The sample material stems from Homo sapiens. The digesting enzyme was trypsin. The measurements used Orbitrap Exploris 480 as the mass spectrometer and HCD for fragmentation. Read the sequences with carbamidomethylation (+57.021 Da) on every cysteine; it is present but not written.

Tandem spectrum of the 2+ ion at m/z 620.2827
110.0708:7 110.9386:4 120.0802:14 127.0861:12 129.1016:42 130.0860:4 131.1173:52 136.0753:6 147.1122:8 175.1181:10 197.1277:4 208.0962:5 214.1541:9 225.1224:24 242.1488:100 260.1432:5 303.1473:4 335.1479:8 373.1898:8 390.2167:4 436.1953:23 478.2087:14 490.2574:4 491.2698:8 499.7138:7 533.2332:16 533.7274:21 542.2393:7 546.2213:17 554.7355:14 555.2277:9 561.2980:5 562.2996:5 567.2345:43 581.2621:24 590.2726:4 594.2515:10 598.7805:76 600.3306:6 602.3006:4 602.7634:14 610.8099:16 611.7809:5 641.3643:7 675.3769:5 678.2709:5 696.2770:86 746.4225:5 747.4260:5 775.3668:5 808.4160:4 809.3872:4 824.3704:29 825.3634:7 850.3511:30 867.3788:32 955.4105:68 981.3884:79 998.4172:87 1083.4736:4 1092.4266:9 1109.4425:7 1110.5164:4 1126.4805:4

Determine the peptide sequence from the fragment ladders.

Taking the precursor at m/z 620.2827 with its charge of 2+, we get a neutral mass of 1238.551 Da.

y series, C-terminal end first, starting from the mass of water plus a proton (19.018):
y1 175.1181: +156.1003 = R
y2 335.1479: +160.0298 = C(+57.02)
y3 436.1953: +101.0474 = T
y4 567.2345: +131.0392 = M
y5 696.2770: +129.0425 = E
y6 867.3788: +171.1018 = K(+43.01)
y7 998.4172: +131.0384 = M
y8 1126.4805: +128.0633 = Q
From the final y ion to the full peptide (MH+): 113.08 = L/I

In the b series, reading runs from the N-terminus and begins at a proton (1.007):
b2 242.1488: +241.1415 = perhaps L/I + Q (order unknown)
b3 373.1898: +131.0410 = M

Match: LQMK(+43.01)EMTCR, calculated mass 1238.557 Da. Caveat: nothing in these steps tells L from I.

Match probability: 0.90
Interpreted peaks: b2 242.1488, y7 998.4172, y5 696.2770, y7-NH3 981.3884, y4 567.2345, y6 867.3788, y6-NH3 850.3511, b2-NH3 225.1224, y3 436.1953, b8²⁺ 533.2332, y8-H2O²⁺ 554.7355, y1 175.1181, y8-NH3²⁺ 555.2277, a2 214.1541, y2 335.1479, b3 373.1898, y8-NH3 1109.4425, y7²⁺ 499.7138, y5-H2O 678.2709, internal-MK(+43.01) 303.1473, y8 1126.4805